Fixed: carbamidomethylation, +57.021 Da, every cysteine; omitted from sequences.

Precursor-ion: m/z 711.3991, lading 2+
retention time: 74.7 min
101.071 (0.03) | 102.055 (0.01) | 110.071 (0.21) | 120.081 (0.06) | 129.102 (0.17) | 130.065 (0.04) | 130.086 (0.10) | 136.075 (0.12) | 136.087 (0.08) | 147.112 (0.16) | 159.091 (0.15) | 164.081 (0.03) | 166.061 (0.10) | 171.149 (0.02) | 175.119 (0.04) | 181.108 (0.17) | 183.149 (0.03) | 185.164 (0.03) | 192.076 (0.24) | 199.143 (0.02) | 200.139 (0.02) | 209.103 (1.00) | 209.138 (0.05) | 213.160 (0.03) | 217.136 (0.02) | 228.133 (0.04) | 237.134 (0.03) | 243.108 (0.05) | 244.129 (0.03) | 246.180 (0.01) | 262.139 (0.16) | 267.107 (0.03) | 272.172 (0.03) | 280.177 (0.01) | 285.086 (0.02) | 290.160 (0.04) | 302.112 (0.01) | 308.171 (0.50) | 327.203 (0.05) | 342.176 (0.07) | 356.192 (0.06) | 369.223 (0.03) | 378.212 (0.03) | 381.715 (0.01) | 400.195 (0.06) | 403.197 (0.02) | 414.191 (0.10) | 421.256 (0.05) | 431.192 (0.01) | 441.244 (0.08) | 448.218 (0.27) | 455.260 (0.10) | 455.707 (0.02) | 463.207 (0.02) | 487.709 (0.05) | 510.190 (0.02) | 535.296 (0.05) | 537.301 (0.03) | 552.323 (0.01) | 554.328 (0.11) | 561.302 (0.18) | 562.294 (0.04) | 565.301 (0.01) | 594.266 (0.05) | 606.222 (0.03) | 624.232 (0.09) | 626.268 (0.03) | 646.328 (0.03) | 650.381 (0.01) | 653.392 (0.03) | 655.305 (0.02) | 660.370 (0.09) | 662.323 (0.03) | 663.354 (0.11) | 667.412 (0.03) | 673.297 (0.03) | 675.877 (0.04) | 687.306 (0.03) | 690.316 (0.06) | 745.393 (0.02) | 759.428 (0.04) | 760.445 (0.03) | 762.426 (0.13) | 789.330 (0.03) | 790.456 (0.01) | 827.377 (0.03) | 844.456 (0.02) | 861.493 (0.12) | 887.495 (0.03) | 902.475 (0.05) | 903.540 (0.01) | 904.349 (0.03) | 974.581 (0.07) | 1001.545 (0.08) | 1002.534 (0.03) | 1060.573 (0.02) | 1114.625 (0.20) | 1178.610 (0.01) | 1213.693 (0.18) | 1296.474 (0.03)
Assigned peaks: imm Q = 101.071, y1-H2O+ = 129.102, y1-NH3+ = 130.086, imm Y = 136.075, y1+ = 147.112, y6++ = 381.715, b4-NH3+ = 431.192, b4+ = 448.218, b5+ = 561.302, b6+ = 660.370, y6-NH3+ = 745.393, y6+ = 762.426, y7-NH3+ = 844.456, y7+ = 861.493, b8+ = 902.475, y8+ = 974.581
Peptide matches:
  KMTSLVQNIPYK (confidence 0.85)
Calculated mass: 1420.7748 Da
Mass error: +6.2 ppm
Bonds covered: 5 of 11
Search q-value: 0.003
Neutral mass: 1420.784 Da
Order taken from the database: K1-S4, Q7-N8, I9-Y11

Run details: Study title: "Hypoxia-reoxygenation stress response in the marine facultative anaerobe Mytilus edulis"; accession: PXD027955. The analysed material came from Mytilus edulis. The sample: material: digestive gland mitochondria; extract: phosphoprotein enrichment; treatment: normoxic control. Proteins were digested with trypsin. Measurements were performed with Q Exactive as the instrument.